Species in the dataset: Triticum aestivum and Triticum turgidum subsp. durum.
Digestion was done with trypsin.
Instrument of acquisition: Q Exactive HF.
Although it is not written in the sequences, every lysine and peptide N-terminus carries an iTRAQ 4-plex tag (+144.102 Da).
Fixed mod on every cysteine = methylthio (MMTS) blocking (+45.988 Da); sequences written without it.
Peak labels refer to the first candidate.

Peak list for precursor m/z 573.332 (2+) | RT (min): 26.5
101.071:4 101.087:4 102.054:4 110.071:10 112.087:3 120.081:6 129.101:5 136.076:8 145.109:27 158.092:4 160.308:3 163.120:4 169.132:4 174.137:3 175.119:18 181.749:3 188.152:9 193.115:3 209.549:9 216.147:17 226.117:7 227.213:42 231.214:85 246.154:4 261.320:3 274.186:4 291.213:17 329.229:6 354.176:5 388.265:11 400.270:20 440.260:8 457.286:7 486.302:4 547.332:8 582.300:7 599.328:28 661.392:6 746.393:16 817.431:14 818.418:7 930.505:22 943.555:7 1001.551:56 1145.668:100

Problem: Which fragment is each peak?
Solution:
| m/z | ion |
|---|---|
| 175.119 | y1 +R |
| 246.154 | y2 +A |
| 599.328 | y5 +PQQ |
| 746.393 | y6 +F |
| 817.431 | y7 +A |
| 930.505 | y8 +L |
| 216.147 | b1 +A |
| 329.229 | b2 +L |
| 400.270 | b3 +A |
| 547.332 | b4 +F |
| 158.092 | y1-NH3 |
| 582.300 | y5-NH3 |
| 188.152 | a1 |
| 354.176 | internal PQQ |
| 101.071 | immonium Q |
| 112.087 | immonium R-NH3 |
| 120.081 | immonium F |
| 145.109 | cleaved tag |

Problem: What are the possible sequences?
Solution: ALAFPQQAR
ID confidence: 0.99

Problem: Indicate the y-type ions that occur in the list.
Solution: y1, y2, y5, y6, y7 and y8.

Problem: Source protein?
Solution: Cupin type-1 domain-containing protein (TRITD_5Bv1G214030, A0A9R0XJR3, Triticum turgidum), residues 470 to 478 (shared; other genes: 2).

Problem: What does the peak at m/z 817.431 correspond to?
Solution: What appears at m/z 817.431 is y7, namely the last 7 residues (AFPQQAR), charge 1+.

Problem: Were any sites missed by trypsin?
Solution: None.